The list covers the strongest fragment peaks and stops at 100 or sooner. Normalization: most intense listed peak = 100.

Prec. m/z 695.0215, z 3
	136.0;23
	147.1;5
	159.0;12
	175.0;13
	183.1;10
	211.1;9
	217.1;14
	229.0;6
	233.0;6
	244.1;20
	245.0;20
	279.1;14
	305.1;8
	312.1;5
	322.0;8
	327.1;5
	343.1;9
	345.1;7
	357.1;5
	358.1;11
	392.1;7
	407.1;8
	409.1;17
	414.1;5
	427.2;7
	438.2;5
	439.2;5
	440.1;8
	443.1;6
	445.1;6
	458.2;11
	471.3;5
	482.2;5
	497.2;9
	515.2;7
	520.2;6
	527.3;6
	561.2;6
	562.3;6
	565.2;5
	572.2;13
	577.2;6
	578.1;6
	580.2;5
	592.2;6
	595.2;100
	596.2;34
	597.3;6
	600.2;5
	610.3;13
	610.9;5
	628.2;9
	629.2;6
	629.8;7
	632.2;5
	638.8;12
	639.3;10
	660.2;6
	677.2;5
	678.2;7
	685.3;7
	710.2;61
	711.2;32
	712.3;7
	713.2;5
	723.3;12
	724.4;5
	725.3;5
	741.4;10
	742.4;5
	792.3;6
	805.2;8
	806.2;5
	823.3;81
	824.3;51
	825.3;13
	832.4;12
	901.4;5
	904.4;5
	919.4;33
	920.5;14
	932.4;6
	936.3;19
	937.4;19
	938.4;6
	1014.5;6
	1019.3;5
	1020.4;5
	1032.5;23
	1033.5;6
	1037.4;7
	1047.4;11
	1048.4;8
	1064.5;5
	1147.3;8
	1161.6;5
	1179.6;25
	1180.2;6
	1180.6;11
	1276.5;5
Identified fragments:
175.0,y(1)
322.0,y(2)
409.1,y(3)
595.2,y(4)
710.2,y(5)
823.3,y(6)
936.3,y(7)
1064.5,y(8)
1179.6,y(9)
527.3,b(6)
628.2,b(7)
741.4,b(8)
904.4,b(9)
1019.3,b(10)
1147.3,b(11)
305.1,y(2)-NH3
577.2,y(4)-H2O
578.1,y(4)-NH3
919.4,y(7)-NH3
1047.4,y(8)-NH3
438.2,b(5)-H2O
610.3,b(7)-H2O
723.3,b(8)-H2O
136.0,imm Y
159.0,imm W
596.2,y(4) isotope
711.2,y(5) isotope
724.4,b(8)-H2O isotope
742.4,b(8) isotope
824.3,y(6) isotope
920.5,y(7)-NH3 isotope
1048.4,y(8)-NH3 isotope
Hits: {"IGIGDATLYDQILDWSFR": "99%"}
PTMs: none
Molecular formula: C96H143N23O29
Monoisotopic mass: 2082.0422 Da
Precursor mass error: +0.2 ppm
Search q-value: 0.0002
Protein: 5-methyltetrahydropteroyltriglutamate--homocysteine methyltransferase (metE, Q117R7)
Measured neutral mass: 2082.043 Da

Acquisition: Biological source: Trichodesmium erythraeum IMS101. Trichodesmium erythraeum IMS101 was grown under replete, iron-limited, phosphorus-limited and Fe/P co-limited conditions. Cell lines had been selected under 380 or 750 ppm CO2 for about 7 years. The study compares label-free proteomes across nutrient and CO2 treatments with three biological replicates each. Conditions of this sample: strain: IMS101. Protease used: trypsin. Measurements were performed with Orbitrap Fusion as the instrument. Fragment m/z values are accurate only to about 0.5.